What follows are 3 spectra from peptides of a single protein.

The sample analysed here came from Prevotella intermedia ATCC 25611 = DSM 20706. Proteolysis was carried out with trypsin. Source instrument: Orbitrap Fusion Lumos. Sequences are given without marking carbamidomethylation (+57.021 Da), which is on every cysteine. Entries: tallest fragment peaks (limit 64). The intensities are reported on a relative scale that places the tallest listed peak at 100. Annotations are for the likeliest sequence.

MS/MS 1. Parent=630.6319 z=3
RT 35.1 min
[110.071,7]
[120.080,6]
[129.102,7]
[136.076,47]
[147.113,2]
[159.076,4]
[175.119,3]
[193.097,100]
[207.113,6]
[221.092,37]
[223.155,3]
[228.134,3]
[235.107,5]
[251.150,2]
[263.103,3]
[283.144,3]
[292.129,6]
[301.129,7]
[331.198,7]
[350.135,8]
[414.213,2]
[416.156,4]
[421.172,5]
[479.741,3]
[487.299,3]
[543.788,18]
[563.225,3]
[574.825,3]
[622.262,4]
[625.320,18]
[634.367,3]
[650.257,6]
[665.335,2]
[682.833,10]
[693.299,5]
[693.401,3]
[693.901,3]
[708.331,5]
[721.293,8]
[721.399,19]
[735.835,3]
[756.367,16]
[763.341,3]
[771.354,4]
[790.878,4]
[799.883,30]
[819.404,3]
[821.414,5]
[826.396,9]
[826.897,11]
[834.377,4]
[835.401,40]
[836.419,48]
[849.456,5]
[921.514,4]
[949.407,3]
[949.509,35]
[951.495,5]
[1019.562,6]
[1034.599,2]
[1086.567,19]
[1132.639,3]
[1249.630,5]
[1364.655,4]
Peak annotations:
110.07  immonium H
120.08  immonium F
129.10  y1-H2O
136.08  immonium Y
147.11  y1
159.08  internal AS
193.10  a2
207.11  internal YA-CO
221.09  b2
223.16  internal HI-CO
235.11  internal YA
251.15  internal HI
263.10  internal FD
292.13  b3
301.13  internal YH
331.20  y3
350.14  internal SFD
414.21  internal YHI
416.16  internal DYH
421.17  internal ASFD
487.30  y4
543.79  y9(2+)
563.23  internal FDYH
625.32  y10(2+)
634.37  y5
682.83  y11(2+)
693.30  b12-H2O(2+)
721.40  y6
756.37  y12(2+)
790.88  y13-H2O(2+)
799.88  y13(2+)
819.40  y7-NH3
826.40  y14-H2O(2+)
826.90  y14-H2O(2+) M+1
835.40  y14(2+)
836.42  y7
949.51  y8
1086.57  y9
1249.63  y10
1364.66  y11
Candidate sequences: {"GYASFDYHIDSFRPSK": "very high"}

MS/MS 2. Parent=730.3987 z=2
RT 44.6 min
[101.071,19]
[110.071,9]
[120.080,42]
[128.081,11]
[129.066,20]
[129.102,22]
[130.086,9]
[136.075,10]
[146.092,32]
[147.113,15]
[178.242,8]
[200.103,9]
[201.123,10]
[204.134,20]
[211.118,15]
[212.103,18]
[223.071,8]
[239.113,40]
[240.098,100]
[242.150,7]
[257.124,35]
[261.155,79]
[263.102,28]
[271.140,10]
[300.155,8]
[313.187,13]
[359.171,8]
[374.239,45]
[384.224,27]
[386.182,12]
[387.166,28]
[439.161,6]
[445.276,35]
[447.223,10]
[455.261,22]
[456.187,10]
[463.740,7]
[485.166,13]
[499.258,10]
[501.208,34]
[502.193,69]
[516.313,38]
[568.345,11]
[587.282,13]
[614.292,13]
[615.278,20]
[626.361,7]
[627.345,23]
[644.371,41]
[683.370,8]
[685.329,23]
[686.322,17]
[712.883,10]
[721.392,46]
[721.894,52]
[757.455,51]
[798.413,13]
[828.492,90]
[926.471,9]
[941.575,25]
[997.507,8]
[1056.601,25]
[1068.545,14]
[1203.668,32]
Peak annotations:
101.07  a1
120.08  immonium F
129.10  y1-H2O
130.09  y1-NH3
147.11  y1
200.10  internal QA
204.13  y2
239.11  b2-H2O
240.10  b2-NH3
242.15  internal IQ
257.12  b2
261.16  y3
263.10  internal FD
271.14  internal QAA
300.16  internal DIA
313.19  internal AIQ
374.24  y4
384.22  internal AIQA
386.18  b3-H2O
387.17  b3-NH3
445.28  y5
447.22  internal FDIA
501.21  b4-H2O
502.19  b4-NH3
516.31  y6
614.29  b5-H2O
615.28  b5-NH3
627.35  y7-NH3
644.37  y7
685.33  b6-H2O
721.39  parent-H2O(2+)
721.89  parent-H2O(2+) M+1
757.46  y8
798.41  b7-H2O
828.49  y9
926.47  b8-H2O
941.58  y10
997.51  b9-H2O
1056.60  y11
1068.55  b10-H2O
1203.67  y12
Candidate sequences: {"QQFDIAIQAAIGGK": "very high"}

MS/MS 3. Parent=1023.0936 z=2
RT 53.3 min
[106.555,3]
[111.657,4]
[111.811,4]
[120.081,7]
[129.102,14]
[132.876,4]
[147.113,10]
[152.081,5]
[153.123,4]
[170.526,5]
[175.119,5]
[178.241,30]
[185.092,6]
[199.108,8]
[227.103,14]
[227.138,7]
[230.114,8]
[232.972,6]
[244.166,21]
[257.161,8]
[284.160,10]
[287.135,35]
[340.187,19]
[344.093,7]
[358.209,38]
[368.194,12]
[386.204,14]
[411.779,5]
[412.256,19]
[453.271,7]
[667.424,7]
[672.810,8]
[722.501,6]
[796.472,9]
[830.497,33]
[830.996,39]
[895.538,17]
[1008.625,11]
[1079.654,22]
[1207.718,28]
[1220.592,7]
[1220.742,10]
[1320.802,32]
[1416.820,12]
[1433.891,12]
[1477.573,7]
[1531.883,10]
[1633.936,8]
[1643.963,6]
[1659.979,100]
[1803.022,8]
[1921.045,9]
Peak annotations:
129.10  y1-H2O
147.11  y1
199.11  internal PE-CO
227.10  internal PE
227.14  y2-NH3
230.11  b3
244.17  y2
287.14  b4
340.19  internal PEI
358.21  a5
368.19  b5-H2O
386.20  b5
412.26  y4
453.27  internal PEIL
667.42  y6
796.47  y7
830.50  y15(2+)
831.00  y15(2+) M+1
895.54  y8
1008.63  y9
1079.65  y10
1207.72  y11
1320.80  y12
1433.89  y13
1633.94  b16
1659.98  y15
Candidate sequences: {"TGAGVPEILQAIVERVPAPK": "very high"}

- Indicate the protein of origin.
  Elongation factor 4 (lepA, A0A2D3L8F6).

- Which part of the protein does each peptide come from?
  TGAGVPEILQAIVERVPAPK (162-181), GYASFDYHIDSFRPSK (462-477), QQFDIAIQAAIGGK (520-533).

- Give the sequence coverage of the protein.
  50 of 593 amino acid residues (8%).